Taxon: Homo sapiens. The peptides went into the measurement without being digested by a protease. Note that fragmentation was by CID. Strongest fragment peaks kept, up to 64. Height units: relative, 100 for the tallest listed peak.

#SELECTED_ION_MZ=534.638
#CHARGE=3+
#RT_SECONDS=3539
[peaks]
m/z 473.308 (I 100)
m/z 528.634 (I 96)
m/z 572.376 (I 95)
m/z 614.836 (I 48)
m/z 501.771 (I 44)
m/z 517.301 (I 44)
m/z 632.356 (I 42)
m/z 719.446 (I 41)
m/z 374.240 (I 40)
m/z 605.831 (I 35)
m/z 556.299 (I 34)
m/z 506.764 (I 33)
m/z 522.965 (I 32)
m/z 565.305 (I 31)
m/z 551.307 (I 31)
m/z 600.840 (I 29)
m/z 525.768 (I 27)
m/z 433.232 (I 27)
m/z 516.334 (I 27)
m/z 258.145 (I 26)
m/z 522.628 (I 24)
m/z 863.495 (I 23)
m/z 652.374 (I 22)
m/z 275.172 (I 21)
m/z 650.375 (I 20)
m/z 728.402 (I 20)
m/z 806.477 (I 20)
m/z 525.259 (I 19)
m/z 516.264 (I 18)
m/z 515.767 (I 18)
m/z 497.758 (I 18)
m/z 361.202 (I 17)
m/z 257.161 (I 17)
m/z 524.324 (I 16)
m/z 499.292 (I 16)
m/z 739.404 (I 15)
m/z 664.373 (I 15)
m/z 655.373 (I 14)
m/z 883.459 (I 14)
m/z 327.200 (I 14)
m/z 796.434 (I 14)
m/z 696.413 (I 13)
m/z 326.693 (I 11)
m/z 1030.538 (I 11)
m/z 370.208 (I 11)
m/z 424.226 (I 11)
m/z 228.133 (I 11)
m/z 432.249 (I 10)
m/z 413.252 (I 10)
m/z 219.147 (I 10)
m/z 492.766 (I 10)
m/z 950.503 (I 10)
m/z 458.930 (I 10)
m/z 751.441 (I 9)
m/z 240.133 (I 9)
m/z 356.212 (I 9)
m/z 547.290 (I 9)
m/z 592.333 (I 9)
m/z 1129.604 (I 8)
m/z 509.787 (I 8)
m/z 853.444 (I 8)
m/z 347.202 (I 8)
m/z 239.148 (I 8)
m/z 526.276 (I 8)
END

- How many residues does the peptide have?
  It contains 16 residues.

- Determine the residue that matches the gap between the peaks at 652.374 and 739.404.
  The step is 87.030; serine (S) has residue mass 87.032 and matches it.

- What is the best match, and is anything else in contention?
  [Gln->pyro-Glu]-QVKGKGASGSFVVVQK
Confidence in the match: confident

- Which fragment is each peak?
  275.172 (y2 +QK) | 374.240 (y3 +V) | 473.308 (y4 +V) | 572.376 (y5 +V) | 719.446 (y6 +F) | 806.477 (y7 +S) | 863.495 (y8 +G) | 432.249 (y8²⁺) | 632.356 (y13²⁺) | 696.413 (y14²⁺ +K) | 524.324 (b5) | 652.374 (b7 +GA) | 326.693 (b7²⁺) | 739.404 (b8 +S) | 370.208 (b8²⁺) | 796.434 (b9 +G) | 883.459 (b10 +S) | 1030.538 (b11 +F) | 515.767 (b11²⁺) | 1129.604 (b12 +V) | 565.305 (b12²⁺) | 614.836 (b13²⁺ +V) | 664.373 (b14²⁺ +V) | 728.402 (b15²⁺ +Q) | 257.161 (y2-H2O) | 258.145 (y2-NH3) | 361.202 (b8-H2O²⁺) | 433.232 (b10-H2O²⁺) | 506.764 (b11-H2O²⁺) | 556.299 (b12-H2O²⁺) | 605.831 (b13-H2O²⁺) | 655.373 (b14-H2O²⁺) | 528.634 (prec-H2O³⁺) | 228.133 (internal-VQ) | 327.200 (internal-VVQ)

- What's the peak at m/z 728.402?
  m/z 728.402 is assigned as b15²⁺, that is, the first 15 residues (QVKGKGASGSFVVVQ), charge 2+.

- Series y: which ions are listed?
  y2, y3, y4, y5, y6, y7, y8, y13 and y14.